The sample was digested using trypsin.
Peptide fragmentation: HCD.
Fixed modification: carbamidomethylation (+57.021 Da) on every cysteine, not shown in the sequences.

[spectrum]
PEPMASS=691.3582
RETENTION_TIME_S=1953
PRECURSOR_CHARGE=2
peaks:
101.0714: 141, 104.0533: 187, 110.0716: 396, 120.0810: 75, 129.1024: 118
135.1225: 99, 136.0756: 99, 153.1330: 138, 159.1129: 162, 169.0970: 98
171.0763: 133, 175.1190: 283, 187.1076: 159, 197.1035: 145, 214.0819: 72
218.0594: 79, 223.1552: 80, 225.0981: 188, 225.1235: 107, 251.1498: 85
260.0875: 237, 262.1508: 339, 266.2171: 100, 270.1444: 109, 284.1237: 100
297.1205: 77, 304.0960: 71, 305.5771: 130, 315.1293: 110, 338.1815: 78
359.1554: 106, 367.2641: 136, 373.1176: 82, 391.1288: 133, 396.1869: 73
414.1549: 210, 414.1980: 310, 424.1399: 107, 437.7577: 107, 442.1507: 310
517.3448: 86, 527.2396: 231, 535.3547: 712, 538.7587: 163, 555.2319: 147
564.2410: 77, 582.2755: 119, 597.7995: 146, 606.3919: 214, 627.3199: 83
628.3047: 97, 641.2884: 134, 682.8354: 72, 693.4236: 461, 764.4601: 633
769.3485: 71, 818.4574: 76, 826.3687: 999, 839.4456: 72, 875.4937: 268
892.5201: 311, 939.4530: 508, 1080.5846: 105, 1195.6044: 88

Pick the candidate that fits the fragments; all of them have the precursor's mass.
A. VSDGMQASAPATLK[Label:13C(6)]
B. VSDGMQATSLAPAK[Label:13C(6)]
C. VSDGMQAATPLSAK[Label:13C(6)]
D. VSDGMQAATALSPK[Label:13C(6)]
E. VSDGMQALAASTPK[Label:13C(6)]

A, which is VSDGMQASAPATLK[Label:13C(6)]. Matched b and y fragment ions: 12 for A, 8 for B, 8 for C, 8 for D and 8 for E.

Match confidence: confident, 99%
Annotated peaks: 101.07 imm. Q | 104.05 imm. M | 135.12 y1-H2O | 153.13 y1 | 159.11 a2 | 169.10 b2-H2O | 187.11 b2 | 260.09 int. SDG | 266.22 y2 | 270.14 int. PAT | 284.12 b3-H2O | 304.10 int. DGM | 359.16 b4 | 367.26 y3 | 391.13 int. SDGM | 437.76 y9-H2O^2 | 517.34 y5-H2O | 535.35 y5 | 606.39 y6 | 693.42 y7 | 764.46 y8 | 875.49 y9-NH3 | 892.52 y9 | 1080.58 y11 | 1195.60 y12